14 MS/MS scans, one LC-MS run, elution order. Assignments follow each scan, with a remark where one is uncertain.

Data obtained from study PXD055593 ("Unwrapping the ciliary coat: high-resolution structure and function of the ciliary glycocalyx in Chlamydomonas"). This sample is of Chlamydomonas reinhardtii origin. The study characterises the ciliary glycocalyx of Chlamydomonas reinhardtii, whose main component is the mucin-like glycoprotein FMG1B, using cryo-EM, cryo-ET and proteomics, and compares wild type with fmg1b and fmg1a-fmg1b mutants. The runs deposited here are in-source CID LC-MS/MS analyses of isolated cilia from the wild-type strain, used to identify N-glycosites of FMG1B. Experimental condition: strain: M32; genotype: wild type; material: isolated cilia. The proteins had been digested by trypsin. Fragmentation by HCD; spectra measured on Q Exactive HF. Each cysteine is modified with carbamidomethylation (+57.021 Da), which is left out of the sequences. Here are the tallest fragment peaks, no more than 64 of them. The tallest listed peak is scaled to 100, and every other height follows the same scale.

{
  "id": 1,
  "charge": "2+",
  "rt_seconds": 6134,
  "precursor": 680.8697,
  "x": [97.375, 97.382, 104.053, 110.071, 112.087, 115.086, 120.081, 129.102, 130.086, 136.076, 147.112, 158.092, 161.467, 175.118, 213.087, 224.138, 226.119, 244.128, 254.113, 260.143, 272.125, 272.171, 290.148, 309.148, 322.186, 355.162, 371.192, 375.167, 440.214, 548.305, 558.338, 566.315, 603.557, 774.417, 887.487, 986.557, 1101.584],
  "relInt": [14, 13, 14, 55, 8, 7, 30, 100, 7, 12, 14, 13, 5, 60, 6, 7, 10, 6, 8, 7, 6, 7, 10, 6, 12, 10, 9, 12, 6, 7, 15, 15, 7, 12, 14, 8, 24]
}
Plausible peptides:
1) MKDVLTDLAGAAR (0.99)
Molecular formula: C57H101N17O19S
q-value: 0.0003
Fragment annotation: [(175.118, "y1 +R"), (558.338, "y6"), (774.417, "y8 +TD"), (887.487, "y9 +L"), (986.557, "y10 +V"), (1101.584, "y11 +D"), (260.143, "b2 +MK"), (375.167, "b3 +D"), (158.092, "y1-NH3"), (104.053, "immonium M"), (112.087, "immonium R-NH3")]

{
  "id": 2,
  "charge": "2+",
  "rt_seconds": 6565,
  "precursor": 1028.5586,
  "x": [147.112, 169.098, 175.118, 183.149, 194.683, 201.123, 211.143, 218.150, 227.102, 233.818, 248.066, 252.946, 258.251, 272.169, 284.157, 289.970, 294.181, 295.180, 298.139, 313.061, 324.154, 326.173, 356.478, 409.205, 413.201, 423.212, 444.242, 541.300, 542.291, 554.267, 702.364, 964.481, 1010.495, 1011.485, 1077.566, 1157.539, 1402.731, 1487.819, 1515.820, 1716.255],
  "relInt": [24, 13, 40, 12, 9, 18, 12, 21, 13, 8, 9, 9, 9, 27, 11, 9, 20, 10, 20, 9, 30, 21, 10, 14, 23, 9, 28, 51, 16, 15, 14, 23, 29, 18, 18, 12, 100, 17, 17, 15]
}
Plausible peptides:
1) PPRPAVTQTEPLDLPPEAK (0.90)
Molecular formula: C92H150N24O29
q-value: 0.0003
Fragment annotation: [(147.112, "y1 +K"), (218.150, "y2 +A"), (444.242, "y4 +PE"), (541.300, "y5 +P"), (1077.566, "b10"), (1402.731, "b13 +PLD"), (1515.820, "b14 +L"), (201.123, "y2-NH3"), (1487.819, "a14"), (298.139, "PEA internal"), (324.154, "PPE internal"), (326.173, "PLD internal")]

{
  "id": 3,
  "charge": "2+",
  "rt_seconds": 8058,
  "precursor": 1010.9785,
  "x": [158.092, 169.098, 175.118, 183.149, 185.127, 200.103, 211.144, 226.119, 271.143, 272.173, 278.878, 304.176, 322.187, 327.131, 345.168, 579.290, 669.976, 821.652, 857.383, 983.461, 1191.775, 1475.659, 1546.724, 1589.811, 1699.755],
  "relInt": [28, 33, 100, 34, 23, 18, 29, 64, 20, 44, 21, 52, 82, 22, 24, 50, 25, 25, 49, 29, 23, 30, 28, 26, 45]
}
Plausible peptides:
1) ALHPQPLEYDYDQFER (0.90)
Molecular formula: C92H129N23O29
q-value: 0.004
Fragment annotation: [(175.118, "y1 +R"), (579.290, "y4 +QFE"), (857.383, "y6 +YD"), (1699.755, "y13"), (185.127, "b2 +AL"), (322.187, "b3 +H"), (158.092, "y1-NH3"), (304.176, "b3-H2O"), (183.149, "PL-CO internal"), (211.144, "PL internal"), (226.119, "PQ internal")]

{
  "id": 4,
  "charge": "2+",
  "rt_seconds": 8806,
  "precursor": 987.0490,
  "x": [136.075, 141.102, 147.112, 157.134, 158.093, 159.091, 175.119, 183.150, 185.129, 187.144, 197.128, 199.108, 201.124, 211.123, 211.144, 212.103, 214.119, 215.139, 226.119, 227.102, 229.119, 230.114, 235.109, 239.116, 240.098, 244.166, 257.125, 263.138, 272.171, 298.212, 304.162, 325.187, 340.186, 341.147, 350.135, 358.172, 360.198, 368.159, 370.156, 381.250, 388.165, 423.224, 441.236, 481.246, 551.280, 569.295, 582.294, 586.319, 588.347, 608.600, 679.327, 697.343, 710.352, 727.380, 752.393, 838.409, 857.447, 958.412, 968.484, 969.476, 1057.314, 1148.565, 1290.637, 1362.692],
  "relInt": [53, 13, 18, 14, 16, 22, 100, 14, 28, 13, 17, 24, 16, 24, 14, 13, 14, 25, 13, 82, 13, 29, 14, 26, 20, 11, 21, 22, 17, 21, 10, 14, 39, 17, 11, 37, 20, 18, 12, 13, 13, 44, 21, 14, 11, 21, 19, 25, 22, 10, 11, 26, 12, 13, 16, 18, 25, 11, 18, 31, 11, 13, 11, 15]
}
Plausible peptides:
1) ALLVTLAAAYQPGDTVNVR isolated at M+1 (0.65)
Fragment annotation: [(175.119, "y1 +R"), (588.347, "y5"), (857.447, "y8 +PGD"), (1148.565, "y10 +YQ"), (1290.637, "y12 +AA"), (185.129, "b2 +AL"), (298.212, "b3 +L"), (158.093, "y1-NH3"), (968.484, "y9-NH3"), (157.134, "a2"), (214.119, "AAA internal"), (136.075, "immonium Y")]

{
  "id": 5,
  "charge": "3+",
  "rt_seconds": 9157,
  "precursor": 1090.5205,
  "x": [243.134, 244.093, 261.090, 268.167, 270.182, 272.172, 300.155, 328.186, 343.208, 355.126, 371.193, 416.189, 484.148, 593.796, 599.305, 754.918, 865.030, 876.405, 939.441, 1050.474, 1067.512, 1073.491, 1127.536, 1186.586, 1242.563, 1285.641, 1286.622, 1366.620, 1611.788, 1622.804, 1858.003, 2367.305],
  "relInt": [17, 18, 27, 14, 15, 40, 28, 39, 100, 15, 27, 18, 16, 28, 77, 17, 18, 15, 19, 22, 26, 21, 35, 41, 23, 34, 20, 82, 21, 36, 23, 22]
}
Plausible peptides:
1) GVLATTGHSTNFVMELMIPSDQPQDHWTR isolated at M+1 (0.90)
Molecular formula: C142H218N40O45S2
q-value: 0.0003
Fragment annotation: [(599.305, "y4"), (300.155, "y4++"), (939.441, "y7 +PQD"), (1067.512, "y8 +Q"), (1366.620, "y11 +PSD"), (270.182, "b3 +GVL"), (1186.586, "b12"), (593.796, "b12++"), (1285.641, "b13 +V"), (1050.474, "y8-NH3")]

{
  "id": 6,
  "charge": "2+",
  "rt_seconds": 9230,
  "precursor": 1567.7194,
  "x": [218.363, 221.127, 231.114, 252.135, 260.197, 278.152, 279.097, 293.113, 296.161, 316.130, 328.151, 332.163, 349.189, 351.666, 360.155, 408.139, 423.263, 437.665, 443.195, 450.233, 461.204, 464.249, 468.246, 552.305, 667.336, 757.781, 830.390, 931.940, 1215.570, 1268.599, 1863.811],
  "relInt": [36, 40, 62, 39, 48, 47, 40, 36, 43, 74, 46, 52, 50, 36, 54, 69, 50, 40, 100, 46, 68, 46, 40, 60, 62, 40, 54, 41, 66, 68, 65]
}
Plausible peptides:
1) ETFTEPPPTATVSGACTQ(deam)WEIYDEYIK (0.90)
Molecular formula: C141H204N30O49S
Fragment annotation: [(260.197, "y2 +IK"), (423.263, "y3 +Y"), (552.305, "y4 +E"), (667.336, "y5 +D"), (830.390, "y6 +Y"), (1863.811, "y15"), (1215.570, "y21++"), (360.155, "b3-H2O"), (461.204, "b4-H2O"), (278.152, "PPT-H2O internal"), (296.161, "PPT internal"), (328.151, "TEP internal"), (408.139, "YDE internal"), (468.246, "PPTAT internal")]

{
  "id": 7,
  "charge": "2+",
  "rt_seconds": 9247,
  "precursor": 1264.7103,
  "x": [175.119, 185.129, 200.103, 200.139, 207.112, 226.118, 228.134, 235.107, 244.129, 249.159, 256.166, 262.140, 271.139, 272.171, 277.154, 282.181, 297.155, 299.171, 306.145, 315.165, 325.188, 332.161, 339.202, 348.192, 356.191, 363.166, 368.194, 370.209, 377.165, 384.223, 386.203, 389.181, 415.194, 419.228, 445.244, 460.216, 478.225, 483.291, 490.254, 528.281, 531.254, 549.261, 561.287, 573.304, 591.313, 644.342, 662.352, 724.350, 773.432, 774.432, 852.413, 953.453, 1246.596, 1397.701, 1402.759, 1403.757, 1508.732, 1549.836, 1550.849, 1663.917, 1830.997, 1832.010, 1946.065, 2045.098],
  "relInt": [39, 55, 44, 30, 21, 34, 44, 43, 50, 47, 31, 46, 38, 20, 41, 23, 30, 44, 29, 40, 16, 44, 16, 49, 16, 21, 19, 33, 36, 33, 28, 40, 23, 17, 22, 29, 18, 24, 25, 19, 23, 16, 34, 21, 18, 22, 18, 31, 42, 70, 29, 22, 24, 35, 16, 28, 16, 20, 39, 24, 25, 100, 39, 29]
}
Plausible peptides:
1) LAAQVVNPALFANANLTSATAITVR isolated at M+2 (0.40)
2) LAAQVVN(deam)PALFANANLTSATAITVR isolated at M+1 (0.40)
3) LAAQVVNPALFAN(deam)ANLTSATAITVR isolated at M+1 (0.05)
4) LAAQVVNPALFANAN(deam)LTSATAITVR isolated at M+1 (0.05)
Fragment annotation for the first candidate: [(175.119, "y1 +R"), (1402.759, "y14"), (1549.836, "y15 +F"), (1830.997, "y18 +PAL"), (185.129, "b2 +LA"), (256.166, "b3 +A"), (384.223, "b4 +Q"), (483.291, "b5 +V"), (1403.757, "y14 iso1"), (1550.849, "y15 iso1"), (1832.010, "y18 iso1")]

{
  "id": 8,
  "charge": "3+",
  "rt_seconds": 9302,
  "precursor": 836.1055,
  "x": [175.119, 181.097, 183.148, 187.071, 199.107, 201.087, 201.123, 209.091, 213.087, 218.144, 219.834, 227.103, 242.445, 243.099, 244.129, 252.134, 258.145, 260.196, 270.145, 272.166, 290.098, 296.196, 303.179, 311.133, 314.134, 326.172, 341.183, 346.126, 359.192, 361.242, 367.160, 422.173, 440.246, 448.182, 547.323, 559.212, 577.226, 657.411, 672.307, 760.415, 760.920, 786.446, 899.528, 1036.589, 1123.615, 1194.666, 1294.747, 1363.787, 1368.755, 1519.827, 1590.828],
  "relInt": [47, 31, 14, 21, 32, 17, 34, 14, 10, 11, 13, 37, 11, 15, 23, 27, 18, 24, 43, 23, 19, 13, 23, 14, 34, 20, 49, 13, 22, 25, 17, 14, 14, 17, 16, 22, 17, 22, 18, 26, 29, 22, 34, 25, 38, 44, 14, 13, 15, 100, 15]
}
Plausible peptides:
1) TGISTDPTAAAPEVASHLEALGAGLR isolated at M+1 (0.90)
Molecular formula: C107H177N31O38
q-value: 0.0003
Fragment annotation: [(175.119, "y1 +R"), (657.411, "y7"), (786.446, "y8 +E"), (899.528, "y9 +L"), (1036.589, "y10 +H"), (1123.615, "y11 +S"), (1194.666, "y12 +A"), (1519.827, "y15 +PEV"), (760.415, "y15++"), (359.192, "b4"), (341.183, "b4-H2O"), (244.129, "TAA internal"), (252.134, "PTA-H2O internal"), (258.145, "GIS internal"), (270.145, "PTA internal"), (314.134, "TDP internal"), (326.172, "PEV internal"), (760.920, "y15++ iso1")]

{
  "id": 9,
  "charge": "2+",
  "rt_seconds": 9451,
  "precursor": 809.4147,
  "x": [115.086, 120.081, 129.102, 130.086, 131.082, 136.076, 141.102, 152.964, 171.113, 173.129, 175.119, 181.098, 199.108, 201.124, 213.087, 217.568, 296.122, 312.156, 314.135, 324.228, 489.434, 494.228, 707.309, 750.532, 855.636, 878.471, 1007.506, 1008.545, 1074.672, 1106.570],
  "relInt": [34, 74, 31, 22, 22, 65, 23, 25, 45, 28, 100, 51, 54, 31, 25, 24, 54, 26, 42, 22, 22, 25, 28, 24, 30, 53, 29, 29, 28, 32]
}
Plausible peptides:
1) PTDPTVEGTLSPTFR (0.90)
Molecular formula: C71H112N18O25
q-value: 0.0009
Fragment annotation: [(175.119, "y1 +R"), (878.471, "y8"), (1007.506, "y9 +E"), (1106.570, "y10 +V"), (199.108, "b2 +PT"), (314.135, "b3 +D"), (181.098, "b2-H2O"), (296.122, "b3-H2O"), (494.228, "b5-H2O"), (171.113, "a2"), (173.129, "TV-CO internal"), (201.124, "TV internal"), (213.087, "DP internal"), (120.081, "immonium F")]

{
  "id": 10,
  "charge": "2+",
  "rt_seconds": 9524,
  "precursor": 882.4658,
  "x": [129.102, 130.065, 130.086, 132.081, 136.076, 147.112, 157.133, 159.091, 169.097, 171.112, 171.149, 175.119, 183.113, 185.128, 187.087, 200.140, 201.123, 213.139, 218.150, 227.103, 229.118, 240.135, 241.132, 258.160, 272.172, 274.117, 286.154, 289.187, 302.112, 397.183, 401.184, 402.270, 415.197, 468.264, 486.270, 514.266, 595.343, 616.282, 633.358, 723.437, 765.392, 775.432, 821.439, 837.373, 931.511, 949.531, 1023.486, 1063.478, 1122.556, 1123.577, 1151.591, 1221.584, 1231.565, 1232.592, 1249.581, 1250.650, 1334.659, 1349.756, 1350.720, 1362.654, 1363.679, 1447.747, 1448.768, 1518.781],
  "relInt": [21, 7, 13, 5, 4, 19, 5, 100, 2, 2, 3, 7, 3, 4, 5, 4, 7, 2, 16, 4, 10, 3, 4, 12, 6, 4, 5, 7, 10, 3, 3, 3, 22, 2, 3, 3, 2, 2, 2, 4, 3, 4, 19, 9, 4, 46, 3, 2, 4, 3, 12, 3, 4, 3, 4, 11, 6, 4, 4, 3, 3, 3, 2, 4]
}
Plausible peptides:
1) LDWVVSDPEVSLLAAK and a sodium ion in place of a proton (+21.982 Da), position not fixed by the fragments (0.90)
Fragment annotation: [(147.112, "y1 +K"), (218.150, "y2 +A"), (289.187, "y3 +A"), (402.270, "y4 +L"), (949.531, "y9"), (1151.591, "y11 +SD"), (1250.650, "y12 +V"), (229.118, "b2 +LD"), (415.197, "b3 +W"), (514.266, "b4 +V"), (1063.478, "b9"), (1362.654, "b12 +VSL"), (129.102, "y1-H2O"), (130.086, "y1-NH3"), (200.140, "y2-H2O"), (1518.781, "y14-NH3"), (397.183, "b3-H2O"), (1231.565, "b11-H2O"), (201.123, "a2"), (486.270, "a4"), (1334.659, "a12"), (157.133, "LA-CO internal"), (185.128, "LA internal"), (258.160, "WV-CO internal"), (274.117, "DW-CO internal"), (286.154, "WV internal"), (302.112, "DW internal"), (401.184, "DWV internal"), (159.091, "immonium W")]

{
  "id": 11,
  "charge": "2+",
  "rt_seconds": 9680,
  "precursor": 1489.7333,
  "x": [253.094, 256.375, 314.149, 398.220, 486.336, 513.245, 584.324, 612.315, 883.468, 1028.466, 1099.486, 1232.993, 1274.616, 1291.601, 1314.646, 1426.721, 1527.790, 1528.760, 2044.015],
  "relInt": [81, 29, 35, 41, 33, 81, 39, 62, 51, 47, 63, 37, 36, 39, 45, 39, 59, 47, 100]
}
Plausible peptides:
1) TAPFSACSISGGTTLTLTIASTASYTAGDR (0.60)
Fragment annotation: [(1028.466, "y10"), (1099.486, "y11 +A"), (1426.721, "y14 +LTI"), (1527.790, "y15 +T"), (2044.015, "y21")]

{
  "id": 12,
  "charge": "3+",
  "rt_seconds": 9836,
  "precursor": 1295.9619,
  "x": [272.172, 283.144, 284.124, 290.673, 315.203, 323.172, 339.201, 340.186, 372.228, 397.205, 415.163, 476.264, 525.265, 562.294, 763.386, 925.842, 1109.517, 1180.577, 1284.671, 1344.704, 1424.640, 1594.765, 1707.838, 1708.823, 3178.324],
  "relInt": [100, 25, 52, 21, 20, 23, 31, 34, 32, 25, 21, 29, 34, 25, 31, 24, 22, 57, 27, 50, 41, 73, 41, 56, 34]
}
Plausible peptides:
1) GKDTLTYM(ox)AAPEGMPLEGQAVLGLEDAANAYQTASQR isolated at M+2 (0.30)
2) GKDTLTYMAAPEGM(ox)PLEGQAVLGLEDAANAYQTASQR isolated at M+2 (0.25)
Fragment annotation for the first candidate: [(562.294, "y5"), (1109.517, "y10"), (1180.577, "y11 +A"), (1424.640, "y13 +ED"), (1594.765, "y15 +GL"), (1707.838, "y16 +L"), (283.144, "b3-H2O"), (284.124, "b3-NH3"), (340.186, "PLE internal"), (415.163, "PEGM internal"), (525.265, "PLEGQ internal")]

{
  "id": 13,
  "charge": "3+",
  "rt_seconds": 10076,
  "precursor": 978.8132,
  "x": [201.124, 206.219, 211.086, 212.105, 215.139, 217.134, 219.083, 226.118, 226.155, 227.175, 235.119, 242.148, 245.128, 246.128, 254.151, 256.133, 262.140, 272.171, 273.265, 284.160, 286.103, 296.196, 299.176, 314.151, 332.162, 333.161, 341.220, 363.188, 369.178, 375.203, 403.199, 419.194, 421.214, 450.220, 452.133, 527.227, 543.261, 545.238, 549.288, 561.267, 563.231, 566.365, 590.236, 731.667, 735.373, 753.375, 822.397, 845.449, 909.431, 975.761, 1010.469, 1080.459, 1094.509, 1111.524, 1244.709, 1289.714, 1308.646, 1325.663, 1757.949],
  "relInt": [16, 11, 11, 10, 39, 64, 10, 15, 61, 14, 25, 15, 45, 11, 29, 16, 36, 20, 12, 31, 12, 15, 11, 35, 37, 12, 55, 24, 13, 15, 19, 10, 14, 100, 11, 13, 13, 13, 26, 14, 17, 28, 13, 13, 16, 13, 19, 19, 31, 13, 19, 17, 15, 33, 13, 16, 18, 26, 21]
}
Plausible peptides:
1) ASPFSACTLSTDGLTVTLTTSSWVSTDK isolated at M+1 (0.90)
Molecular formula: C126H201N31O47S
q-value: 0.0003
Fragment annotation: [(262.140, "y2 +DK"), (363.188, "y3 +T"), (450.220, "y4 +S"), (549.288, "y5 +V"), (735.373, "y6 +W"), (822.397, "y7 +S"), (909.431, "y8 +S"), (1010.469, "y9 +T"), (1111.524, "y10 +T"), (1325.663, "y12 +TL"), (256.133, "b3 +ASP"), (403.199, "b4 +F"), (561.267, "b6 +SA"), (1094.509, "y10-NH3"), (1308.646, "y12-NH3"), (543.261, "b6-H2O"), (375.203, "a4"), (314.151, "SPF-H2O internal"), (332.162, "SPF internal"), (419.194, "SPFS internal"), (563.231, "PFSAC internal")]

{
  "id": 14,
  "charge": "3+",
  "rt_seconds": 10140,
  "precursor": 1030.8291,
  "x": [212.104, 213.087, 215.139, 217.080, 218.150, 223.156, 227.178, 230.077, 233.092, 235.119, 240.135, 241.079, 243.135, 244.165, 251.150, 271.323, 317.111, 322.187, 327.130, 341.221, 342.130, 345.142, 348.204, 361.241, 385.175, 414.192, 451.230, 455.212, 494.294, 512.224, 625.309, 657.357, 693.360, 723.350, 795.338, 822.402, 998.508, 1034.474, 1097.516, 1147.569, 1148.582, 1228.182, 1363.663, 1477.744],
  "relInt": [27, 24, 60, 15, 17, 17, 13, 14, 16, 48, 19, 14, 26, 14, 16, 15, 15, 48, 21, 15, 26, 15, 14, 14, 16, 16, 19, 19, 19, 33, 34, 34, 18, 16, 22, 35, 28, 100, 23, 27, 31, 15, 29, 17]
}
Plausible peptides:
1) YNPHITELELSSNDLTDLPDELEEFR isolated at M+1 (0.80)
2) YNPHITELELSSN(deam)DLTDLPDELEEFR (0.05)
Fragment annotation for the first candidate: [(322.187, "y2 +FR"), (451.230, "y3 +E"), (693.360, "y5 +LE"), (822.402, "y6 +E"), (1034.474, "y8 +PD"), (1147.569, "y9 +L"), (1363.663, "y11 +TD"), (512.224, "b4"), (625.309, "b5 +I"), (1097.516, "b9"), (317.111, "SND internal"), (342.130, "PDE internal"), (348.204, "PHI internal"), (455.212, "LPDE internal"), (1148.582, "y9 iso1")]